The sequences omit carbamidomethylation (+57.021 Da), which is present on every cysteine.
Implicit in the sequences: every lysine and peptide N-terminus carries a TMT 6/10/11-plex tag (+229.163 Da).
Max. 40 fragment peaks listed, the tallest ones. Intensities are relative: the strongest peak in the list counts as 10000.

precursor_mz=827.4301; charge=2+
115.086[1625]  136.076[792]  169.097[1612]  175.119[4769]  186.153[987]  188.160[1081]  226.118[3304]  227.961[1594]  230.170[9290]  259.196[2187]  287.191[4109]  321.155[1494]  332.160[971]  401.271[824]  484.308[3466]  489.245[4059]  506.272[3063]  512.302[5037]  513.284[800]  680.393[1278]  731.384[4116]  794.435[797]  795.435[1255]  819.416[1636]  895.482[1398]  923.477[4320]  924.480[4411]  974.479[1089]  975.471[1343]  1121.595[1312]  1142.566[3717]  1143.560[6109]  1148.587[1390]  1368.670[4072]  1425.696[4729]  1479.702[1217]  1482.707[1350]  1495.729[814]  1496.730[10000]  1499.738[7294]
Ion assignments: [(136.076, "immonium Y"), (175.119, "y1"), (226.118, "internal PAG"), (230.170, "intact tag"), (259.196, "a1"), (287.191, "b1"), (321.155, "y2-NH3"), (332.160, "internal PAY"), (484.308, "a3"), (489.245, "y4-NH3"), (506.272, "y4"), (512.302, "b3"), (680.393, "b5"), (731.384, "y6"), (794.435, "b7"), (895.482, "a8"), (923.477, "b8"), (924.480, "b8 isotope"), (1142.566, "y11"), (1148.587, "b10")]
Top hit: GPQPAGGQ(+0.98)PQPAYR, confident
Modified residues: deamidation on Q8
Calculated monoisotopic mass: 1652.8474 Da
Share of listed intensity explained: 56%
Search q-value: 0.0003
Protein's organism: Drosophila melanogaster
Measured neutral mass: 1652.846 Da

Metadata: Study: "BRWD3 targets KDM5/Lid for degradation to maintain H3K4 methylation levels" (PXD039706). This sample is of Drosophila melanogaster origin. Sample details: material: embryos; time: 18-24 h after egg laying; extract: anti-HA immunoprecipitation; mixed conditions: BRWD3-HA IP and Oregon-R control IP, 3 replicates each. Cleaved with trypsin. Instrument = Orbitrap Fusion; fragmentation = HCD.